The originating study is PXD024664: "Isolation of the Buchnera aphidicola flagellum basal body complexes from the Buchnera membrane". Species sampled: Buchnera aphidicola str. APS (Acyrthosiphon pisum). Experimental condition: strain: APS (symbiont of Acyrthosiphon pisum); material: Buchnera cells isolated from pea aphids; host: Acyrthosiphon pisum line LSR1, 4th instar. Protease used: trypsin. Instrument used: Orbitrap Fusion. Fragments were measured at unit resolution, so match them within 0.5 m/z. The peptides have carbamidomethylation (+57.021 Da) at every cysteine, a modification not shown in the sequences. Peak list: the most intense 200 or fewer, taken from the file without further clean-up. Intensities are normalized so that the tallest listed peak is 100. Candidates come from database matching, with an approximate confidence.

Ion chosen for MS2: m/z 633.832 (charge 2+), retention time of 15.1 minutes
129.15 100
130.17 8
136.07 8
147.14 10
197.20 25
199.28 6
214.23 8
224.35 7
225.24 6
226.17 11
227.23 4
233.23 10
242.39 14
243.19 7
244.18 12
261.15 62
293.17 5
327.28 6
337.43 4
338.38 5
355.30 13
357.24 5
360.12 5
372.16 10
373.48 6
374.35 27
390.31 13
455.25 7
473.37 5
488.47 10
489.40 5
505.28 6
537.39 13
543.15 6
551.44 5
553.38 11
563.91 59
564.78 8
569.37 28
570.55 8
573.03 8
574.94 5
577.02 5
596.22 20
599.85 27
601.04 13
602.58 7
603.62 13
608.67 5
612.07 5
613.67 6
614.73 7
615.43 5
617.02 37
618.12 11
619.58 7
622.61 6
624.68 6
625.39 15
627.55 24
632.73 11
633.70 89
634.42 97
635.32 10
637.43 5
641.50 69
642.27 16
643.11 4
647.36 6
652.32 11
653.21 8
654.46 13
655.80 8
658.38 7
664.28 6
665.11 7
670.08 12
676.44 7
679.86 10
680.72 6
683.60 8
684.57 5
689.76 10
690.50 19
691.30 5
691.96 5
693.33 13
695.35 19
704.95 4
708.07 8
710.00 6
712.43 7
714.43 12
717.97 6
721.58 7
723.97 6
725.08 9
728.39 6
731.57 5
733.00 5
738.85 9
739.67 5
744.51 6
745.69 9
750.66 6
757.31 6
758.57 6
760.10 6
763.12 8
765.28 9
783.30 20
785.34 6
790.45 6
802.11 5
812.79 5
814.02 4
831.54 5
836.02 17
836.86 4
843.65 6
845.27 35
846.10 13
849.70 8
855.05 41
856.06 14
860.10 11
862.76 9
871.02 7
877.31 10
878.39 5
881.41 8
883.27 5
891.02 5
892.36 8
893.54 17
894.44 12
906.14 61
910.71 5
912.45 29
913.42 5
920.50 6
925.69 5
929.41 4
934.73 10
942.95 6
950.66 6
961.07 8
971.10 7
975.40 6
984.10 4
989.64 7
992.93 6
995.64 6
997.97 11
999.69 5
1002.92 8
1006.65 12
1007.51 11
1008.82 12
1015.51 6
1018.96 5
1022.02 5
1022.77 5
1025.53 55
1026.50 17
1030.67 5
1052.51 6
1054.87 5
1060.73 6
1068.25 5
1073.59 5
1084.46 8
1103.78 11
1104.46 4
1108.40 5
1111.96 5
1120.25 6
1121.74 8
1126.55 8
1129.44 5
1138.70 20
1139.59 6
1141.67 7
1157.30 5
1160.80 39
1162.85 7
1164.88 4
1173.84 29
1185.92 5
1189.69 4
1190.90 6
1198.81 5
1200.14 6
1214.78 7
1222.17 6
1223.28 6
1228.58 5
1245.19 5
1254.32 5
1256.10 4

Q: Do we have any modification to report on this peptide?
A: No, nothing to report.

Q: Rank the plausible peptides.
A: KIIEETYENK (confident)

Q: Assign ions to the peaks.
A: 129.15 [y1-18] | 261.15 [y2] | 1025.53 [y8] | 912.45 [y7] | 783.30 [y6] | 1138.70 [y9] | 1026.50 [y8 M+1] | 242.39 [b2] | 355.30 [b3] | 654.46 [y5] | 390.31 [y3] | 244.18 [y2-17] | 1006.65 [b8] | 714.43 [b6] | 553.38 [y4] | 147.14 [y1] | 136.07 [imm(Y)] | 214.23 [a2] | 327.28 [a3] | 1139.59 [y9 M+1] | 338.38 [b3-17] | 913.42 [y7 M+1]